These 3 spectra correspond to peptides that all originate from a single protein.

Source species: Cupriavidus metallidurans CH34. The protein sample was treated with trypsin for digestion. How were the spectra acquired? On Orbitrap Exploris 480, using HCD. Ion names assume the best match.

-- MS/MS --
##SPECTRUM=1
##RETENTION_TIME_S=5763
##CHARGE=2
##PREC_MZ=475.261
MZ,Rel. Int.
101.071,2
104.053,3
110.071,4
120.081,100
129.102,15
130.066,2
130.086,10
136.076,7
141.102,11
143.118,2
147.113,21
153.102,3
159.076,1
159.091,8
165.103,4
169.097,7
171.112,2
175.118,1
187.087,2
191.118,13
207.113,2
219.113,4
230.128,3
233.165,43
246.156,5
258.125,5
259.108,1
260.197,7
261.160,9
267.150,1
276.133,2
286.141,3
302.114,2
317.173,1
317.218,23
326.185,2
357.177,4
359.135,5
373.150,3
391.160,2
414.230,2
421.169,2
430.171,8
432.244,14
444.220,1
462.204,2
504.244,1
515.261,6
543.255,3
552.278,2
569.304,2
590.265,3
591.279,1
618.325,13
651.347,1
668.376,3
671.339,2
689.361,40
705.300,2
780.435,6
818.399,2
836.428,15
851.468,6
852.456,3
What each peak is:
y1 +K 147.113
y2 +L 260.197
y3 +G 317.218
y4 +D 432.244
y5 +W 618.325
y6 +A 689.361
y7 +F 836.428
b2 +LF 261.160
y1-H2O 129.102
y1-NH3 130.086
y4-H2O 414.230
a2 233.165
internal GL-CO 143.118
internal GL 171.112
internal FA-CO 191.118
internal FA 219.113
internal AW-CO 230.128
internal AW 258.125
internal DGL 286.141
internal WD 302.114
internal WDG 359.135
internal AWD 373.150
internal AWDG 430.171
imm(F) 120.081
imm(W) 159.091
Candidates:
#1 LFAWDGLK: very high, 99%

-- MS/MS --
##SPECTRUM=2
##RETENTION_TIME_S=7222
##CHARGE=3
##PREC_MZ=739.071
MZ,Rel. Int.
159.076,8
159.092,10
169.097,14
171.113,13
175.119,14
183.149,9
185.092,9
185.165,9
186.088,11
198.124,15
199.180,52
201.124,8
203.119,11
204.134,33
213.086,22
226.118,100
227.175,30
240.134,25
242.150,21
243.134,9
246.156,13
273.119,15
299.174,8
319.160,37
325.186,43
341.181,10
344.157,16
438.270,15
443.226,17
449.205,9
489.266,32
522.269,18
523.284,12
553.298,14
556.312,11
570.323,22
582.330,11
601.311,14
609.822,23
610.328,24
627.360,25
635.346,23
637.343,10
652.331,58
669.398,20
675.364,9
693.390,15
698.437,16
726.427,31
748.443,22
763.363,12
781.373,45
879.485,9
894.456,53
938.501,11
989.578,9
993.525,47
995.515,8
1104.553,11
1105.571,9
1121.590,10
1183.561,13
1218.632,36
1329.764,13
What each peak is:
y2 +GK 204.134
y3 +D 319.160
y5 +GI 489.266
y6 +Y 652.331
y7 +E 781.373
y8 +I 894.456
y9 +V 993.525
y10 +Q 1121.590
y11 +P 1218.632
y11^2 609.822
b2 +LL 227.175
b6 570.323
b7 +V 669.398
y7-H2O 763.363
y10-NH3 1104.553
y11-NH3^2 601.311
b6-NH3 553.298
a2 199.180
internal AS 159.076
internal AP 169.097
internal AV 171.113
internal NA 186.088
internal PQ-CO 198.124
internal PQ 226.118
internal AVA 242.150
internal IE 243.134
internal ASN 273.119
internal PQV 325.186
internal ASNA 344.157
internal PQVI 438.270
internal YGID 449.205
y11^2 13C 610.328
Candidates:
#1 LLASNAVAVSAPQVIEYGIDGK: very high, 99%

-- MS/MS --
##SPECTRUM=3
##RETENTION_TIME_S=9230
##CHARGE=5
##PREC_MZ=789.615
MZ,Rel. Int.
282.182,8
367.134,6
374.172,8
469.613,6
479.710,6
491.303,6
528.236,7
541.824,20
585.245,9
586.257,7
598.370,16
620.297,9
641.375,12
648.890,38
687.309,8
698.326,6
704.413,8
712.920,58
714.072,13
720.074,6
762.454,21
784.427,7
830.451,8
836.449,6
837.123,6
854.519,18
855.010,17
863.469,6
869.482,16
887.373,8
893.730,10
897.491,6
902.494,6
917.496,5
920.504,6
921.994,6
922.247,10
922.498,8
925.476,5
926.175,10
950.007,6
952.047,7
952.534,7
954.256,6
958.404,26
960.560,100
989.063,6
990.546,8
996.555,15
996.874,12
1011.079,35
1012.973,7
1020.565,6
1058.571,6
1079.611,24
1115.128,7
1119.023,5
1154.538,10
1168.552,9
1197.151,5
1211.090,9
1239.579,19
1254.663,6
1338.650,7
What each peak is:
y6 641.375
y9^2 +ALR 491.303
y10^2 +T 541.824
y11^2 +L 598.370
y12^2 +T 648.890
y13^2 +Q 712.920
y14^2 +V 762.454
y16^2 +AL 854.519
y18^2 +PD 960.560
y19^2 +T 1011.079
y20^2 +H 1079.611
y20^3 720.074
y21^2 +A 1115.128
y23^3 +DY 836.449
y24^3 +V 869.482
y25^3 +V 902.494
y26^3 +A 926.175
b3 +MEL 374.172
b8 887.373
b9 +A 958.404
b9^2 479.710
b10^2 +P 528.236
b11 +L 1168.552
b12 +A 1239.579
b12^2 620.297
b13 +V 1338.650
b19^2 1012.973
b21^2 +PD 1119.023
b22^2 +A 1154.538
b23^2 +L 1211.090
y13-NH3^2 704.413
y18-NH3^2 952.047
internal APL 282.182
internal GGHD 367.134
Candidates:
#1 MELFGGHDAPLAVVDYAHTPDALVQTLTALRPVAQAR: very high, 99%

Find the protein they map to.
UDP-N-acetylmuramoyl-L-alanyl-D-glutamate--2,6-diaminopimelate ligase (murE, Q1LIM1).

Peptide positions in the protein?
LFAWDGLK (235-242), LLASNAVAVSAPQVIEYGIDGK (256-277), MELFGGHDAPLAVVDYAHTPDALVQTLTALRPVAQAR (357-393).

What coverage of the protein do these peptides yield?
67 of 515 residues (13%).